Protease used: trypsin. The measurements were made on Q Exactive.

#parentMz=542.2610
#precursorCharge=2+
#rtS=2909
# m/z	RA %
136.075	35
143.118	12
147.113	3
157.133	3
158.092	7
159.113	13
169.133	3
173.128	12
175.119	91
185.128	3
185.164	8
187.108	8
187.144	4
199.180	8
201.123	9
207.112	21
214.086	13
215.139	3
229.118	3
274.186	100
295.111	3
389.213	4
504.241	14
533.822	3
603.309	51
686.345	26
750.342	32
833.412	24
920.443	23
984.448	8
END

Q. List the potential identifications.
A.
1) VSFM(+15.99)VDDVR (99%)

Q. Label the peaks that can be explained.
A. 175.119 y1 | 274.186 y2 | 389.213 y3 | 504.241 y4 | 603.309 y5 | 750.342 y6 | 984.448 y8 | 187.108 b2 | 158.092 y1-NH3 | 686.345 y6-CH4SO | 833.412 y7-CH4SO | 920.443 y8-CH4SO | 159.113 a2 | 295.111 internal-FM(+15.99)